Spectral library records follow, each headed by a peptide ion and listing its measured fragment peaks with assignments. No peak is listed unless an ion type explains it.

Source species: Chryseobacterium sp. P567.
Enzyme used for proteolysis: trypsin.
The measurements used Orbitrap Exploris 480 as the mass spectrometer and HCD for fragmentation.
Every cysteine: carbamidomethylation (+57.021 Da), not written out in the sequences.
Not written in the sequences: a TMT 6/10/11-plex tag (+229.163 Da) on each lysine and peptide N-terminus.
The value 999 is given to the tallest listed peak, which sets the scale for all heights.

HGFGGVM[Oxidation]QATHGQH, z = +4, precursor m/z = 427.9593
110.071 652 imm(H)
120.081 999 imm(F)
156.077 510 y1
157.097 43 int GV
167.092 68 int HG-CO
184.118 588 b1++
195.087 101 int HG
212.629 155 b2++
214.118 72 int GGV
230.170 325 intact tag
239.611 96 y4++
266.125 46 y2-H2O
267.109 50 y2-NH3
276.101 63 int M[Oxidation]Q
286.163 44 b3++
296.135 46 int THG
314.674 171 b4++
323.146 84 y3-H2O
339.234 63 a1
341.157 226 y3
343.185 302 b5++
367.230 172 b1
381.170 60 y7-NH3++
392.719 251 b6++
424.194 45 int THGQ
424.251 442 b2
431.202 83 y8-CH4SO++
463.200 44 y8++
466.236 113 b7++
478.215 143 y4
571.321 76 b3
579.264 119 y5
628.340 67 b4
650.300 107 y6
685.361 331 b5
756.436 63 a6
761.333 58 y7-NH3
784.430 110 b6
861.396 59 y8-CH4SO
Match confidence: very strong

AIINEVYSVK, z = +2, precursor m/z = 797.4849
136.076 63 imm(Y)
230.170 942 intact tag
244.093 48 int NE
273.212 287 a1
301.207 960 b1
343.161 51 int NEV
357.176 41 int INE
376.275 693 y1
386.296 290 a2
414.291 999 b2
456.247 30 int INEV
470.261 29 int IINE
475.344 260 y2
499.379 94 a3
506.224 22 int NEVY
527.375 513 b3
562.376 489 y3
613.424 38 a4
641.418 295 b4
725.438 637 y4
742.465 168 a5
770.459 687 b5
788.479 138 precursor-H2O++
788.971 304 precursor-NH3++
824.506 340 y5
841.532 84 a6
869.527 525 b6
935.539 35 y6-H2O
953.548 206 y6
1004.597 44 a7
1032.591 336 b7
1050.571 40 y7-NH3
1067.592 508 y7
1091.628 32 a8
1101.613 129 b8-H2O
1119.622 212 b8
1162.665 21 y8-H2O
1180.676 443 y8
1190.689 34 a9
1200.680 167 b9-H2O
1218.694 77 b9
1293.760 224 y9
Match confidence: very strong